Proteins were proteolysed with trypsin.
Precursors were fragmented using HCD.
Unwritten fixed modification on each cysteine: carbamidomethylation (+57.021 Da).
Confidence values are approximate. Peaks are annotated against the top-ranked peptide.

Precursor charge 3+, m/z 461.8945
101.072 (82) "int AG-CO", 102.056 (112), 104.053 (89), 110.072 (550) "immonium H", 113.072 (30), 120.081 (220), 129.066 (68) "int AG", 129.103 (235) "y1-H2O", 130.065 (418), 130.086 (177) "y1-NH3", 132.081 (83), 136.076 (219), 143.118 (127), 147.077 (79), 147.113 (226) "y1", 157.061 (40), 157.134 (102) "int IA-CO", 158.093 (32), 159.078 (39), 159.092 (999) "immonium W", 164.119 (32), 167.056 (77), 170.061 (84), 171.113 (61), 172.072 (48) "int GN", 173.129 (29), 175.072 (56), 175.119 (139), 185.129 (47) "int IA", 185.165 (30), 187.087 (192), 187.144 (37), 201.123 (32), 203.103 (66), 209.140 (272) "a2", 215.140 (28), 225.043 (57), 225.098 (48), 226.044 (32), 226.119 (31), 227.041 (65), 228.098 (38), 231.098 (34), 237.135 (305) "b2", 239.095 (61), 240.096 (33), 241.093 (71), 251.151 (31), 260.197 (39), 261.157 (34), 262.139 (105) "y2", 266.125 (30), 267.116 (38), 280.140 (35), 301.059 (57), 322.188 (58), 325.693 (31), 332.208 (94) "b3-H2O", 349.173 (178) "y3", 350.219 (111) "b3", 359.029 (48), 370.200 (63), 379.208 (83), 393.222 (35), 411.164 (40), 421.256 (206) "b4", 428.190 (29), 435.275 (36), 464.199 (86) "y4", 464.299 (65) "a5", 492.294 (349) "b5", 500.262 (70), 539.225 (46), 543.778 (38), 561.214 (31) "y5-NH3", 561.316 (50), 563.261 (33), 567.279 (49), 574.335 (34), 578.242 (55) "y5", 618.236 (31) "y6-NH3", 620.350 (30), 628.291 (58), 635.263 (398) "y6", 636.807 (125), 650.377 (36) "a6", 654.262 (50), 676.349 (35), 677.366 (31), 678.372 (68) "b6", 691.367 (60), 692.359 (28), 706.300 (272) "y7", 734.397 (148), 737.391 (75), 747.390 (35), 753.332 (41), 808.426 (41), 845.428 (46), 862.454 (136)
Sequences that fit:
* HVIAAWAGNDSDK - 0.99
Modified residues: none
Theoretical neutral mass: 1382.6579 Da
Precursor neutral mass: 1382.662 Da
Residues whose order the peaks leave open: H1-V2